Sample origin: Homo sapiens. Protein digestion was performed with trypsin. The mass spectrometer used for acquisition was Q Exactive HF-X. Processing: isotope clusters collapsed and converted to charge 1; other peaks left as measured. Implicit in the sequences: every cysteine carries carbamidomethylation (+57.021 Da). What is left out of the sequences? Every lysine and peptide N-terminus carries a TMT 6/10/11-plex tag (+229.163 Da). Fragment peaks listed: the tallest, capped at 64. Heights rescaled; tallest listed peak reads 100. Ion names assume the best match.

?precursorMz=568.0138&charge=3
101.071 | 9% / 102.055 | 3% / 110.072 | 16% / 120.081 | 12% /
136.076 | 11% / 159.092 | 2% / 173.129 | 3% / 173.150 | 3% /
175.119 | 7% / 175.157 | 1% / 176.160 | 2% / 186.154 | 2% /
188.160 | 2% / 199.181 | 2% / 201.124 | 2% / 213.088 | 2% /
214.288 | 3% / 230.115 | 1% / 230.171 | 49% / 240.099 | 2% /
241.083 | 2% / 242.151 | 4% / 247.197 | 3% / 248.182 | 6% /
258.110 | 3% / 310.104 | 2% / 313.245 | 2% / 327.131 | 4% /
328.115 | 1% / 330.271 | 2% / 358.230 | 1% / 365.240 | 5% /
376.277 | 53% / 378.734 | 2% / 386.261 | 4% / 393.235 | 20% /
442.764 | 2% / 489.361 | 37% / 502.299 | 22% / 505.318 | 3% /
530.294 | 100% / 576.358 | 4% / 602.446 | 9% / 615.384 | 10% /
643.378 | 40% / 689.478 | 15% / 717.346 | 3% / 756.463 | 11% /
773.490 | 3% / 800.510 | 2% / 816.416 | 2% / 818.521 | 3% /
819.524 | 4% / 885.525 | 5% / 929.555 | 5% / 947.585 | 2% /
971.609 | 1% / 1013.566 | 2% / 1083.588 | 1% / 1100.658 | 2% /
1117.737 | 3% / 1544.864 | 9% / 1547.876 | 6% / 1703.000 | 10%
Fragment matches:
376.28 → y1
489.36 → y2
602.45 → y3
689.48 → y4
818.52 → y5
393.24 → b1
530.29 → b2
643.38 → b3
756.46 → b4
378.73 → b4(2+)
442.76 → b5(2+)
1013.57 → b6
800.51 → y5-18
929.56 → y6-17
365.24 → a1
502.30 → a2
615.38 → a3
173.13 → internal SL-28
201.12 → internal SL
230.12 → internal QE-28
240.10 → internal QE-18
242.15 → internal LQ
258.11 → internal QE
101.07 → imm(Q)
102.06 → imm(E)
110.07 → imm(H)
136.08 → imm(Y)
230.17 → whole tag
First choice: YHILQESLIK [99%]
Modified residues: only the fixed ones
Molecular formula: C74[13C]8H134N16[15N]2O20
Precursor mass error: -2.1 ppm
Intensity explained: 78%
Cleavages seen: 9 of 9
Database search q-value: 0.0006
Organism: Homo sapiens
Residues the ladder does not order: none